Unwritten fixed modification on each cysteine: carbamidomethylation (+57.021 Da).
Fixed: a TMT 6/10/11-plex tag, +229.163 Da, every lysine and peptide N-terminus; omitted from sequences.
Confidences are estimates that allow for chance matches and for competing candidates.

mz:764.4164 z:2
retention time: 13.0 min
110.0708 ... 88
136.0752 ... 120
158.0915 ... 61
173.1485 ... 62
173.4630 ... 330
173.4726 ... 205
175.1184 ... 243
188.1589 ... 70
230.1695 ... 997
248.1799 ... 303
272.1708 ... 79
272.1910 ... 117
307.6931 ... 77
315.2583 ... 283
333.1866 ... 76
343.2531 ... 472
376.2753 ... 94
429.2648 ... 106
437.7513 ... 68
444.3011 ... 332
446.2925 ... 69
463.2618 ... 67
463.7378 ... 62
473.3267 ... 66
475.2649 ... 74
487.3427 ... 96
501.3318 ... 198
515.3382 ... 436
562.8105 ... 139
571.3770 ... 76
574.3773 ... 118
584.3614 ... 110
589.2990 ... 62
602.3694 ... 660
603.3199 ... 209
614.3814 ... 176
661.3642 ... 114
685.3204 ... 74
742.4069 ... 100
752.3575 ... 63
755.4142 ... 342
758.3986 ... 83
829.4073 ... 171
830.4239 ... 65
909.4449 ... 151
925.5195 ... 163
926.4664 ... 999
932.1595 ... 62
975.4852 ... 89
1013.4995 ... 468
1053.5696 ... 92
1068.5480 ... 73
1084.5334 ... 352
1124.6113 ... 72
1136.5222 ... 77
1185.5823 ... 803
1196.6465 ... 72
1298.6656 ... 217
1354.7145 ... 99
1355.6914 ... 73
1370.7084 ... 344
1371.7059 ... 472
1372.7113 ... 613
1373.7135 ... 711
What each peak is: {"158.0915": "y1-NH3", "175.1184": "y1", "230.1695": "whole tag", "315.2583": "a1", "333.1866": "y3", "343.2531": "b1", "444.3011": "b2", "463.7378": "y9^2", "475.2649": "y5", "487.3427": "a3", "515.3382": "b3", "574.3773": "a4", "584.3614": "b4-H2O", "602.3694": "b4", "603.3199": "y6", "755.4142": "p-H2O^2", "829.4073": "y8", "909.4449": "y9-NH3", "925.5195": "b7", "926.4664": "y9", "1013.4995": "y10", "1053.5696": "b8", "1084.5334": "y11", "1124.6113": "b9", "1185.5823": "y12"}
Peptide matches:
  LTASPPEQAAASR, 99%
Mods: only the fixed ones
Calculated monoisotopic mass: 1526.8256 Da
Share of listed intensity explained: 57%
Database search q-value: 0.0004
From protein: Ubiquitin-protein ligase-like protein (CTHT_0054870, G0SBU9)
Position in protein: 105-117
Species: Chaetomium thermophilum
Neutral mass: 1526.818 Da
Order not shown by the fragments: P6-E7, A11-S12

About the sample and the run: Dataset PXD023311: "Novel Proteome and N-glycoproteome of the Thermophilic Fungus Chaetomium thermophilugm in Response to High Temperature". The specimen is from Thermochaetoides thermophila. Conditions of this sample: strain: CGMCC 3.17990; material: mycelium; medium: CCM medium; time: 3 days growth; temperature: 30, 50 and 55 °C mixed in one TMT set; fraction: 2. Enzymatic digestion was performed using trypsin. Spectra were recorded on Q Exactive Plus using HCD fragmentation.